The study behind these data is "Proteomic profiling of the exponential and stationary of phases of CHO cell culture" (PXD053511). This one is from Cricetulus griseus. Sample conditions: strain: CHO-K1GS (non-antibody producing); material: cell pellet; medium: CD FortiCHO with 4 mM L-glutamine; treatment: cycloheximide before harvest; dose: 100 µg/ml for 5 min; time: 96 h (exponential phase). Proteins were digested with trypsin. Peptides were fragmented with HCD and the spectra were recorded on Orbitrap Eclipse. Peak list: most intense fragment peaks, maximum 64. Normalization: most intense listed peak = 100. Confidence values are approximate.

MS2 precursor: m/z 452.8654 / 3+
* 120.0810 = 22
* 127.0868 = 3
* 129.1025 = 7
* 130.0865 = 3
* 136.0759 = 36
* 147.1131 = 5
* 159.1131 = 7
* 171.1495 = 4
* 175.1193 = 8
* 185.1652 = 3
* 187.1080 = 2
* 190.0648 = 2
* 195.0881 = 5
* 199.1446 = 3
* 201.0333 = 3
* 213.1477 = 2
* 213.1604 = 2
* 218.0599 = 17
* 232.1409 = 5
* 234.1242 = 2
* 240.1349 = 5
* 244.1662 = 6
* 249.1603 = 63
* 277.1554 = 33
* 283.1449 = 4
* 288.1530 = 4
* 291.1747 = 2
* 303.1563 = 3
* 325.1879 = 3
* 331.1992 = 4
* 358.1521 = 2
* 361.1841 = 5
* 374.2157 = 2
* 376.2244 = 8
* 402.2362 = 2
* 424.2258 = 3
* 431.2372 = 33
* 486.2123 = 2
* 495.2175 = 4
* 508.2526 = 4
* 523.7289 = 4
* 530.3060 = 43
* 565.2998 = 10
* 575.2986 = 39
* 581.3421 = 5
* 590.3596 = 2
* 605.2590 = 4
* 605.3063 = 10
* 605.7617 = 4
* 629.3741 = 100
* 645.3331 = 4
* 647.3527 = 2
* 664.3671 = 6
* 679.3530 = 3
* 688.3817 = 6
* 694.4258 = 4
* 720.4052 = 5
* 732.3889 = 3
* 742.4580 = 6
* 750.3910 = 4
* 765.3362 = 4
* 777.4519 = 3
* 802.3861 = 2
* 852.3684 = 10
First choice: FYGHSC[Carbamidomethyl]PFEGR [0.99]
PTMs: carbamidomethylation on C6 | Calculated mass: 1355.5717 Da | Precursor mass error: +2.0 ppm | Intensity explained: 21% | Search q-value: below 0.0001 | Order not shown by the fragments: none
Identified fragments:
* 120.0810 = 22 (imm(F))
* 127.0868 = 3 (unassigned)
* 129.1025 = 7 (unassigned)
* 130.0865 = 3 (unassigned)
* 136.0759 = 36 (imm(Y))
* 147.1131 = 5 (unassigned)
* 159.1131 = 7 (unassigned)
* 171.1495 = 4 (unassigned)
* 175.1193 = 8 (y1)
* 185.1652 = 3 (unassigned)
* 187.1080 = 2 (unassigned)
* 190.0648 = 2 (unassigned)
* 195.0881 = 5 (unassigned)
* 199.1446 = 3 (unassigned)
* 201.0333 = 3 (unassigned)
* 213.1477 = 2 (unassigned)
* 213.1604 = 2 (unassigned)
* 218.0599 = 17 (unassigned)
* 232.1409 = 5 (y2)
* 234.1242 = 2 (unassigned)
* 240.1349 = 5 (unassigned)
* 244.1662 = 6 (unassigned)
* 249.1603 = 63 (unassigned)
* 277.1554 = 33 (unassigned)
* 283.1449 = 4 (a2)
* 288.1530 = 4 (unassigned)
* 291.1747 = 2 (unassigned)
* 303.1563 = 3 (y5(2+))
* 325.1879 = 3 (unassigned)
* 331.1992 = 4 (unassigned)
* 358.1521 = 2 (internal YGH)
* 361.1841 = 5 (y3)
* 374.2157 = 2 (unassigned)
* 376.2244 = 8 (unassigned)
* 402.2362 = 2 (unassigned)
* 424.2258 = 3 (unassigned)
* 431.2372 = 33 (unassigned)
* 486.2123 = 2 (y8-H2O(2+))
* 495.2175 = 4 (y8(2+))
* 508.2526 = 4 (y4)
* 523.7289 = 4 (y9(2+))
* 530.3060 = 43 (unassigned)
* 565.2998 = 10 (unassigned)
* 575.2986 = 39 (unassigned)
* 581.3421 = 5 (unassigned)
* 590.3596 = 2 (unassigned)
* 605.2590 = 4 (y10(2+))
* 605.3063 = 10 (y5)
* 605.7617 = 4 (y10(2+) iso1)
* 629.3741 = 100 (unassigned)
* 645.3331 = 4 (unassigned)
* 647.3527 = 2 (unassigned)
* 664.3671 = 6 (unassigned)
* 679.3530 = 3 (unassigned)
* 688.3817 = 6 (unassigned)
* 694.4258 = 4 (unassigned)
* 720.4052 = 5 (unassigned)
* 732.3889 = 3 (unassigned)
* 742.4580 = 6 (unassigned)
* 750.3910 = 4 (unassigned)
* 765.3362 = 4 (y6)
* 777.4519 = 3 (unassigned)
* 802.3861 = 2 (unassigned)
* 852.3684 = 10 (y7)
Further peaks fit a co-eluting peptide: YIVVGAQR [z=2] - b2 277.1554, y3 374.2157, b3 376.2244, y4 431.2372, y5 530.3060, y6 629.3741, y7 742.4580